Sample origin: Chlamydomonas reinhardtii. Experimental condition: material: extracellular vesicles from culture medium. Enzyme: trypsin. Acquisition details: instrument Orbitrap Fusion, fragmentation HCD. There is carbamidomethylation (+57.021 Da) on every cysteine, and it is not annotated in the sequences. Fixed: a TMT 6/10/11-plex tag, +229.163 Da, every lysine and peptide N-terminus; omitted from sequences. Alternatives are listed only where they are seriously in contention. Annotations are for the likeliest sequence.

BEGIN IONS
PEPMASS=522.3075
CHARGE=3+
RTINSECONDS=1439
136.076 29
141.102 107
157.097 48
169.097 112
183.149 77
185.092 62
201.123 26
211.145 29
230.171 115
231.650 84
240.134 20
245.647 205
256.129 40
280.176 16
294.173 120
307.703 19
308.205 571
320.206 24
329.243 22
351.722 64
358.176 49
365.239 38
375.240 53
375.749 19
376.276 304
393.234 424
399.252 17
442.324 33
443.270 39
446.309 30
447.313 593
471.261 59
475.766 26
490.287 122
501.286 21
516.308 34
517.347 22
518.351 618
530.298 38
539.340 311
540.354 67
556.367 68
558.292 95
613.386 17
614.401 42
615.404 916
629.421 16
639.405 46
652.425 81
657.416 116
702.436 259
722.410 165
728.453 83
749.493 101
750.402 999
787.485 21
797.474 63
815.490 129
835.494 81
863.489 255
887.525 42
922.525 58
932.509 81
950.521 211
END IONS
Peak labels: 376.276 y_1+ +K; 447.313 y_2+ +A; 518.351 y_3+ +A; 615.404 y_4+ +P; 308.205 y_4++; 702.436 y_5+ +S; 351.722 y_5++; 393.234 b_1+ +Y; 490.287 b_2+ +P; 750.402 b_4+ +PY; 863.489 b_5+ +L; 950.521 b_6+ +S; 932.509 b_6-H2O+; 365.239 a_1+; 722.410 a_4+; 835.494 a_5+; 922.525 a_6+; 516.308 p-H2O+++; 141.102 PA-CO internal; 157.097 SP-CO internal; 169.097 PA internal; 185.092 SP internal; 201.123 LS internal; 240.134 PAA internal; 256.129 SPA internal; 358.176 PPY internal; 471.261 PPYL internal; 558.292 PPYLS internal; 136.076 imm(Y); 230.171 cleaved tag
First choice: YPPYLSPAAK - 99%
Calculated mass: 1563.9067 Da | Share of listed intensity explained: 76% | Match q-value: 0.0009 | Precursor neutral mass: 1563.901 Da